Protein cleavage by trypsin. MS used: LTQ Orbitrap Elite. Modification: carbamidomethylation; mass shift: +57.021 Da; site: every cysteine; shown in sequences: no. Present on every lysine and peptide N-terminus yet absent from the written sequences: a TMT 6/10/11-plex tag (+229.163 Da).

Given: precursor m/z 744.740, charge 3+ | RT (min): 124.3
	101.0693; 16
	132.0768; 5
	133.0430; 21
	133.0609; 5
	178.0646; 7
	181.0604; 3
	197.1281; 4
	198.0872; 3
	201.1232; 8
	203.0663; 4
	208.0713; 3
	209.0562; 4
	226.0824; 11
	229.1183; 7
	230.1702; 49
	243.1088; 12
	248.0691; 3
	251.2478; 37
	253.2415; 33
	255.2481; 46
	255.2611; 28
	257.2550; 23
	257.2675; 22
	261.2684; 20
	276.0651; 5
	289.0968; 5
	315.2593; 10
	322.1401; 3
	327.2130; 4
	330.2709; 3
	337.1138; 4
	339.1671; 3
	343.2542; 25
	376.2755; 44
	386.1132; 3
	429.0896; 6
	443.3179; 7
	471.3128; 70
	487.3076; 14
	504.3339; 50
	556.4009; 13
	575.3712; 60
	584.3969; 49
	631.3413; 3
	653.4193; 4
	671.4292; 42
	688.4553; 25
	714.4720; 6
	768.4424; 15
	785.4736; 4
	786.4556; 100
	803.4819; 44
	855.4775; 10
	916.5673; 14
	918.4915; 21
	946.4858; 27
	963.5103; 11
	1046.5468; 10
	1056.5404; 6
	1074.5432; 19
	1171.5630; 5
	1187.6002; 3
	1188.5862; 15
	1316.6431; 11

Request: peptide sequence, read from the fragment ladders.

Precursor: m/z 744.740; charge: 3+; neutral mass: 2231.198 Da.

y ions: C-terminus first, starting mass water plus a proton (19.018):
y1 376.2755: +357.2577 = K(+229.16)
y2 504.3339: +128.0584 = Q
y3 575.3712: +71.0373 = A
y4 688.4553: +113.0841 = L/I
y5 803.4819: +115.0266 = D
y6 916.5673: +113.0854 = L/I
Between the last y ion and the whole peptide (MH+): 1315.64 = an unresolved gap

Reading the b ions from the N-terminus, with a proton (1.007) as the start:
b1 343.2542: +342.2469 = L/I with the terminal +229.16
b2 471.3128: +128.0586 = Q
b3 584.3969: +113.0841 = L/I
b4 671.4292: +87.0323 = S
b5 786.4556: +115.0264 = D
b6 946.4858: +160.0302 = C(+57.02)
b7 1074.5432: +128.0574 = Q
b8 1188.5862: +114.0430 = N
b9 1316.6431: +128.0569 = Q

With a calculated mass of 2231.199 Da, LQLSDCQNQLDLAQK is the matched peptide. Caveat: nothing in these steps tells L from I.

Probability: 99%
Peak assignments:
Q immonium: 101.0693
C(cam) immonium: 133.0430
internal LS: 201.1232
internal SD: 203.0663
internal LD: 229.1183
intact tag: 230.1702
internal QN: 243.1088
internal DC-CO: 248.0691
internal DC: 276.0651
internal CQ: 289.0968
a1: 315.2593
b1: 343.2542
y1: 376.2755
a2: 443.3179
b2: 471.3128
y2-NH3: 487.3076
y2: 504.3339
a3: 556.4009
y3: 575.3712
b3: 584.3969
b4-H2O: 653.4193
b4: 671.4292
y4: 688.4553
b5-H2O: 768.4424
y5-H2O: 785.4736
b5: 786.4556
y5: 803.4819
y6: 916.5673
a6: 918.4915
b6: 946.4858
a7: 1046.5468
b7-H2O: 1056.5404
b7: 1074.5432
b8-NH3: 1171.5630
b8: 1188.5862
b9: 1316.6431